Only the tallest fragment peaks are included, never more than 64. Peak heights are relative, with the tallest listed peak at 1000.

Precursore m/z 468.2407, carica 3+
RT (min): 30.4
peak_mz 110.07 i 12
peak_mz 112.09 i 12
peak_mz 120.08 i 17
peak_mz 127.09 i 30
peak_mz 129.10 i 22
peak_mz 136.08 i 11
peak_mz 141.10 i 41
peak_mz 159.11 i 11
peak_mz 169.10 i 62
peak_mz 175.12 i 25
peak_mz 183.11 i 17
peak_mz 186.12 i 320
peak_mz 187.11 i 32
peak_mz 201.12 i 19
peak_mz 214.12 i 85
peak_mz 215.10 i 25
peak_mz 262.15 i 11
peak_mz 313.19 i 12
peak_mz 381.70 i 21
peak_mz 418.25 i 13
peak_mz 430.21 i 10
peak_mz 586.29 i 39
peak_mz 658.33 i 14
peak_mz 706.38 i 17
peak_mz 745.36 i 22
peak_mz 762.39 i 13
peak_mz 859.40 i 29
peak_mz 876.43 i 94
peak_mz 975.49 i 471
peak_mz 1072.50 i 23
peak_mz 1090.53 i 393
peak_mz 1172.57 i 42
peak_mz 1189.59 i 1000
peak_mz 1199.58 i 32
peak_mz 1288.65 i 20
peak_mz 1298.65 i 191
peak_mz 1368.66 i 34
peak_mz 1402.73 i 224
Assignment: NVVDVNSAGERSR
Reliability: 0.99
Modifications: none | Theoretical neutral mass: 1401.6961 Da | Precursor mass error: +3.0 ppm | Intensity explained: 77% | Bond coverage: 9 of 12 | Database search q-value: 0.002 | From protein: Protein GREB1 (GREB1, Q4ZG55) | Neutral mass: 1401.700 Da | Order taken from the database: S7-E10
Interpreted peaks:
112.09	imm R-NH3
175.12	y1
186.12	a2
187.11	internal VD-CO
214.12	b2
215.10	internal VD
262.15	y2
313.19	b3
381.70	y7++
418.25	y3
430.21	y8-NH3++
658.33	y6-NH3
745.36	y7-NH3
762.39	y7
859.40	y8-NH3
876.43	y8
975.49	y9
1090.53	y10
1172.57	y11-NH3
1189.59	y11
1288.65	y12

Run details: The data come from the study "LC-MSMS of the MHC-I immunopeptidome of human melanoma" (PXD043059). The sample comes from Homo sapiens. Peptides analyzed as is, no protease digest. Mass spectrometer used: orbitrap.